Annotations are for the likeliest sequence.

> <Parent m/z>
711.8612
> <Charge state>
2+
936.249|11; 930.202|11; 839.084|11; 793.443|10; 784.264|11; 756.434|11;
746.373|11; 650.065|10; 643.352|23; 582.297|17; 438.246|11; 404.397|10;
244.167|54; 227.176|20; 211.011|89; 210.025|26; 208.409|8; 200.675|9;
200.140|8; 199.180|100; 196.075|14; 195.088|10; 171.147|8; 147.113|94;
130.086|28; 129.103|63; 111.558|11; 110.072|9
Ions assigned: 147.113 is y1, 244.167 is y2, 438.246 is y4, 793.443 is y9, 227.176 is b2, 129.103 is y1-H2O, 130.086 is y1-NH3, 199.180 is a2, 195.088 is internal GH, 110.072 is Imm-H
Candidate: IIAC[Carbamidomethyl]DGGGGALGHPK (prob. 90%)
Monoisotopic mass: 1421.7085 Da
Error: -0.5 ppm
Matched intensity: 57%
Protein: NADH dehydrogenase [ubiquinone] iron-sulfur protein 6, mitochondrial (Ndufs6, P52503)
Residues: 76-90
Observed mass: 1421.708 Da

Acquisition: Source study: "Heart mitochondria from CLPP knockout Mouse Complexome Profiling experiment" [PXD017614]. Organism of origin: Mus musculus. The digesting enzyme was trypsin. What were the spectra measured on? Q Exactive. The peak lists were processed by MaxQuant, which moves fragments of known charge to their 1+ m/z.